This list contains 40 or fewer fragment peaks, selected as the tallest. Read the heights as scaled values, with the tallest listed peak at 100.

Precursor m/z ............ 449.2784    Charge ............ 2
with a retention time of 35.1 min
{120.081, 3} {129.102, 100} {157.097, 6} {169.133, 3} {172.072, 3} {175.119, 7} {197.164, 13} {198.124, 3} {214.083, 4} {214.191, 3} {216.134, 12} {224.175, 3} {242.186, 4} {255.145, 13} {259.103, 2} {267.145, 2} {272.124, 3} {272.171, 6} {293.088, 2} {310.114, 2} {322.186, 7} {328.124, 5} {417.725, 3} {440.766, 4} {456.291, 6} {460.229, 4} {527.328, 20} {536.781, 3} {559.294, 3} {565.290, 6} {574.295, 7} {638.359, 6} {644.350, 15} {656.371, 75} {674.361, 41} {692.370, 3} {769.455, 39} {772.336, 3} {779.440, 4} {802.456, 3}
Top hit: KIEAALPR
Confidence: 99%
Chemical formula: C40H72N12O11; Precursor error: -2.3 ppm; Bond coverage: 6 of 7; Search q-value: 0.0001; Source protein: RNA cytidine acetyltransferase (AXG93_4324s1040, A0A176VZV0); Organism: Marchantia polymorpha; Precursor neutral mass: 896.542 Da; Stretches of unproven order: A5-L6
Labelled peaks: y6 (656.37), y7 (769.46), y5 (527.33), y2-NH3 (255.15), y1 (175.12), y4 (456.29), y6-H2O (638.36), y2 (272.17), b2 (242.19), precursor-NH3^2 (440.77), int EAA (272.12), a2 (214.19), b2-H2O (224.18)

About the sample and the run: Sample source (organism): Marchantia polymorpha. Digested with trypsin. Data were collected with HCD fragmentation on Orbitrap Exploris 480.